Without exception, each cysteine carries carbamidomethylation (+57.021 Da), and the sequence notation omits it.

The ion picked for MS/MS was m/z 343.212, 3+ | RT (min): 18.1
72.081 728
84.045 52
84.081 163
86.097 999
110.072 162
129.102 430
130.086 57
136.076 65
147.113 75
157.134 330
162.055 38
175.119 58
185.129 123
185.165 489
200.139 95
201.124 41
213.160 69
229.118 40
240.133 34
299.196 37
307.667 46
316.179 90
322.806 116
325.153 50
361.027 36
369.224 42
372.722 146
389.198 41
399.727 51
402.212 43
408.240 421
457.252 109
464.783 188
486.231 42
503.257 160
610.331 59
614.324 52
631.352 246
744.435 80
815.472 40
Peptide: VIALKNNQK
Confidence: 99%
Alternatives: -
Modifications: none
Molecular formula: C45H82N14O13
Theoretical neutral mass: 1026.6186 Da
Explained intensity: 83%
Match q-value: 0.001
Source protein: Fibronectin (FN1, P02751)
Position in protein: 2064-2072
Measured neutral mass: 1026.614 Da
Peptide ends: one end was not made by the enzyme
Fragment matches: 147.113 -> y1 | 503.257 -> y4 | 631.352 -> y5 | 316.179 -> y5++ | 744.435 -> y6 | 372.722 -> y6++ | 815.472 -> y7 | 408.240 -> y7++ | 464.783 -> y8++ | 213.160 -> b2 | 129.102 -> y1-H2O | 130.086 -> y1-NH3 | 486.231 -> y4-NH3 | 614.324 -> y5-NH3 | 307.667 -> y5-NH3++ | 399.727 -> y7-NH3++ | 185.165 -> a2 | 157.134 -> internal-IA-CO | 185.129 -> internal-IA | 72.081 -> V immonium | 84.045 -> Q-NH3 immonium | 84.081 -> K-NH3 immonium | 86.097 -> L/I immonium

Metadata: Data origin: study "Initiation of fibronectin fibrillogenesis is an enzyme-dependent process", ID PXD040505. The sample analysed here came from Homo sapiens. The digestion used trypsin. Frag. method: HCD.